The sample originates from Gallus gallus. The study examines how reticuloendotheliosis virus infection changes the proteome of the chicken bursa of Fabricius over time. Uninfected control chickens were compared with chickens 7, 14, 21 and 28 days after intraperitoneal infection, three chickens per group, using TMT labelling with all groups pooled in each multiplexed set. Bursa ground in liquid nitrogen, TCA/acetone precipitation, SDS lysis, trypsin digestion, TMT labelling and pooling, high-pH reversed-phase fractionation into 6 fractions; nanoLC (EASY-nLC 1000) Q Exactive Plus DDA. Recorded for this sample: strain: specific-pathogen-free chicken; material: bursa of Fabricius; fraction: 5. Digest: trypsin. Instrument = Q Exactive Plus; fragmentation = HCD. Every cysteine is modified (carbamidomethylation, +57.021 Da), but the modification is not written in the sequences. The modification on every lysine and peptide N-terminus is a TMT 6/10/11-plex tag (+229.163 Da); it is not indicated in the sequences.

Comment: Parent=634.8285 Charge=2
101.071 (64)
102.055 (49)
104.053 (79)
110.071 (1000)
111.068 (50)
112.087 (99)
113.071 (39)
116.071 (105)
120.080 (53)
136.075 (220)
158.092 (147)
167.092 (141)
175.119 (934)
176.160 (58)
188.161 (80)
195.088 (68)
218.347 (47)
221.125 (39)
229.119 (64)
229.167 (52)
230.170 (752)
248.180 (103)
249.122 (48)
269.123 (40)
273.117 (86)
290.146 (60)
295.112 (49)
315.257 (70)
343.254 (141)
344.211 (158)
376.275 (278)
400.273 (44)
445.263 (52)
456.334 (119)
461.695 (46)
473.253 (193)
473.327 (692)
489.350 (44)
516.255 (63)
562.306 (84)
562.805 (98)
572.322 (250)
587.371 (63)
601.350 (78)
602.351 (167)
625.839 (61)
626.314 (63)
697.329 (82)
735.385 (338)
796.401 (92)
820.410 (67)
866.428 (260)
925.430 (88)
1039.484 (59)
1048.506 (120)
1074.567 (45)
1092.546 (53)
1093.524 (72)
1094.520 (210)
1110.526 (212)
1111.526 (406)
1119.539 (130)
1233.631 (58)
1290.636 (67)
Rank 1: NEVYMIDR [almost certain]
Theoretical neutral mass: 1267.6434 Da; Share of listed intensity explained: 44%; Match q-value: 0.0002; Source protein: mRNA-capping enzyme (RNGTT, A0A1D5NU93); Location: 316-323; Order not shown by the fragments: none
Ions assigned:
175.119,y1
290.146,y2
697.329,y5
796.401,y6
925.430,y7
344.211,b1
473.253,b2
572.322,b3
735.385,b4
866.428,b5
1094.520,b7
158.092,y1-NH3
273.117,y2-NH3
516.255,y4-H2O
445.263,a2
626.314,precursor-NH3++
102.055,imm E
104.053,imm M
112.087,imm R-NH3
136.075,imm Y
230.170,whole tag